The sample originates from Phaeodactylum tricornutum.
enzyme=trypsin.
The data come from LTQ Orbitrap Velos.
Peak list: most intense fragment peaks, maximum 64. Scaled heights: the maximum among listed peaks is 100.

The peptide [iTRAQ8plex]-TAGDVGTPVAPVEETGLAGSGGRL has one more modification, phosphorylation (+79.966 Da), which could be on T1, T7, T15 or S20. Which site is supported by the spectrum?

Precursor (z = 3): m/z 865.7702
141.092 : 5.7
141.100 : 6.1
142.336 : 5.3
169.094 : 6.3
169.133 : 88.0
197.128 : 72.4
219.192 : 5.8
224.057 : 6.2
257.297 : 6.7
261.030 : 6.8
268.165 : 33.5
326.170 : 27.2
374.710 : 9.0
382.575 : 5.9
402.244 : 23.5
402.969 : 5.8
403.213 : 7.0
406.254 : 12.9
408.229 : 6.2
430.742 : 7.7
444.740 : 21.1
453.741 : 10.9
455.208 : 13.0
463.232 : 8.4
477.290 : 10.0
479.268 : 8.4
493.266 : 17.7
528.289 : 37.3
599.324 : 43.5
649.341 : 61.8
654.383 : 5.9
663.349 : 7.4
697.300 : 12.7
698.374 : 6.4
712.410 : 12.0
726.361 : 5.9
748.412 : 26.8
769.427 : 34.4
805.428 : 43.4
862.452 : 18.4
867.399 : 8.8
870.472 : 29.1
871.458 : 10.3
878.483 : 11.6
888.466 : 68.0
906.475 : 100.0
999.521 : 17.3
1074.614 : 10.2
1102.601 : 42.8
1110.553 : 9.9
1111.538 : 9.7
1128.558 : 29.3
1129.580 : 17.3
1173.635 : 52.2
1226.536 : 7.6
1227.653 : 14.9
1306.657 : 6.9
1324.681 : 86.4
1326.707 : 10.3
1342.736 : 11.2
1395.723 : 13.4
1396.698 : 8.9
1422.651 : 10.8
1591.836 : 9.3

The fragment evidence, y7 at 697.300 and y9 at 867.399, agrees with S20 but not with T15. The ions b7 at 906.475, b9 at 1102.601 and b10 at 1173.635 fit S20 and not T7. Evidence: b4 at 649.341, b7 at 906.475 and b10 at 1173.635. Fits S20. Does not fit T1. S20 carries the modification: [iTRAQ8plex]-TAGDVGTPVAPVEETGLAGS[Phospho]GGRL.

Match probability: 0.99
Fragment annotation:
  141.10 internal AP-CO
  169.09 internal AP
  169.13 internal PV-CO
  197.13 internal PV
  268.17 internal PVA
  326.17 internal PVE
  402.24 y4
  406.25 b1
  455.21 internal PVEE
  477.29 b2
  528.29 y6-H3PO4
  599.32 y7-H3PO4
  649.34 b4
  697.30 y7
  698.37 y15-H3PO4++
  712.41 y8-H3PO4
  748.41 b5
  769.43 y9-H3PO4
  805.43 b6
  867.40 y9
  870.47 y10-H3PO4
  878.48 a7
  888.47 b7-H2O
  906.48 b7
  999.52 y11-H3PO4
  1102.60 b9
  1128.56 y12-H3PO4
  1173.64 b10
  1226.54 y12
  1324.68 y14-H3PO4
  1395.72 y15-H3PO4
  1422.65 y14
  1591.84 y17-H3PO4